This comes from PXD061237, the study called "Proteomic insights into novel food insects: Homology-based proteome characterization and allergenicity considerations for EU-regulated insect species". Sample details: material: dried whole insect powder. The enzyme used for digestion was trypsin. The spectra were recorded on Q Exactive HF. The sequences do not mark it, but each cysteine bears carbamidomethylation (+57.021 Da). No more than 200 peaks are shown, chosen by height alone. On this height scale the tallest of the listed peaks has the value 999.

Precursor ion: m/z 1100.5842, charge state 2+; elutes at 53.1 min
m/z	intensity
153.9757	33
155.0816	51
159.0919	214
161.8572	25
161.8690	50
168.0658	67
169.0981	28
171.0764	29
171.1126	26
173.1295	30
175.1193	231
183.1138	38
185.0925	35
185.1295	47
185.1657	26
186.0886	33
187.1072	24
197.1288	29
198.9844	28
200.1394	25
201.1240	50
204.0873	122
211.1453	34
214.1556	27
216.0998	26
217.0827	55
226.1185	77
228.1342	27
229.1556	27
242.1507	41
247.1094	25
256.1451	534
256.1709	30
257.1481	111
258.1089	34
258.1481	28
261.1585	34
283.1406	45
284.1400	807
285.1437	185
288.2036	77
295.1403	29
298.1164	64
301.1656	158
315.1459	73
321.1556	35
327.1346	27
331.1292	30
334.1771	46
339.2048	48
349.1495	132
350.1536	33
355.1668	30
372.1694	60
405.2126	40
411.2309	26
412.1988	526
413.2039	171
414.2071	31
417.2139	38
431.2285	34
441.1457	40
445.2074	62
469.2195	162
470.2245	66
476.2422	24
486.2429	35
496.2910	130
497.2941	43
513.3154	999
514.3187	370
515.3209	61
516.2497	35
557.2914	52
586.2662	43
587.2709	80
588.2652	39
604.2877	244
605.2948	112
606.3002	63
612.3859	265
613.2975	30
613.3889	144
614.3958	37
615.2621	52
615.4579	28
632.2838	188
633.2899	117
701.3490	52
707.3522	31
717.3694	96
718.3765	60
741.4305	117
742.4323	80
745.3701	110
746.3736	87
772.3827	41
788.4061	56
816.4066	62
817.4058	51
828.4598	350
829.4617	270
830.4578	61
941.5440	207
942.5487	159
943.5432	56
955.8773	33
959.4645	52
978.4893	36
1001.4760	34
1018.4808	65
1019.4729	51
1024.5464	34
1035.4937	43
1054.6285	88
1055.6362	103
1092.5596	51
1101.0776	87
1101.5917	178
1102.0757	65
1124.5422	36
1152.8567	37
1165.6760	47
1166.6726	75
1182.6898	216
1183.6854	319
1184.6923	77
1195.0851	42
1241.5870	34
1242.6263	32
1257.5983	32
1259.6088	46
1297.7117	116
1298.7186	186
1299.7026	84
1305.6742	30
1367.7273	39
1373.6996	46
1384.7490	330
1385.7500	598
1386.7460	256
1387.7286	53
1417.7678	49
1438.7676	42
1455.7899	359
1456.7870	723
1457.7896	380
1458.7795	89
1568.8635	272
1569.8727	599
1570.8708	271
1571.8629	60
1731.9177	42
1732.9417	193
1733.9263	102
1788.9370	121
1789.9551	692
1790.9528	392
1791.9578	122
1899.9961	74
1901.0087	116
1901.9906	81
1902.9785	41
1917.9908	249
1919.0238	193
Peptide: PWQGYLASDQLLSEVPQLR, probability 99%
Formula: C100H154N26O30; Calculated monoisotopic mass: 2199.1324 Da; Intensity explained: 54%; Bonds covered: 16 of 18; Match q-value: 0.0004; Protein: Transferrin (Tsf, A0A2Z6FI57)
Matched peaks: 159.0919 imm W; 173.1295 internal-LS-CO; 175.1193 y1; 183.1138 internal-LS-H2O; 185.1295 internal-LA; 186.0886 internal-QG; 197.1288 internal-VP; 201.1240 internal-LS; 214.1556 internal-QL-CO; 217.0827 internal-SE; 226.1185 internal-PQ; 242.1507 internal-QL; 256.1451 a2; 257.1481 a2 isotope; 284.1400 b2; 285.1437 b2 isotope; 288.2036 y2; 315.1459 internal-WQ; 334.1771 internal-GYL; 339.2048 internal-PQL; 349.1495 internal-QGY; 350.1536 internal-QGY isotope; 372.1694 internal-WQG; 405.2126 internal-GYLA; 412.1988 b3; 413.2039 internal-SEVP; 414.2071 internal-SEVP isotope; 469.2195 b4; 470.2245 b4 isotope; 496.2910 y4-NH3; 497.2941 y4-NH3 isotope; 513.3154 y4; 514.3187 y4 isotope; 515.3209 y4 2nd isotope; 604.2877 a5; 605.2948 a5 isotope; 606.3002 a5 2nd isotope; 612.3859 y5; 613.3889 y5 isotope; 614.3958 y5 2nd isotope; 615.2621 b5-NH3; 632.2838 b5; 633.2899 b5 isotope; 717.3694 a6; 718.3765 a6 isotope; 741.4305 y6; 742.4323 y6 isotope; 745.3701 b6; 746.3736 b6 isotope; 788.4061 a7; 816.4066 b7; 817.4058 b7 isotope; 828.4598 y7; 829.4617 y7 isotope; 830.4578 y7 2nd isotope; 941.5440 y8; 942.5487 y8 isotope; 1054.6285 y9; 1055.6362 y9 isotope; 1182.6898 y10; 1241.5870 b11-H2O; 1259.6088 b11; 1297.7117 y11; 1367.7273 y12-NH3; 1384.7490 y12; 1438.7676 y13-NH3; 1455.7899 y13; 1568.8635 y14; 1731.9177 y15; 1788.9370 y16; 1899.9961 y17-NH3; 1901.0087 y17-NH3 isotope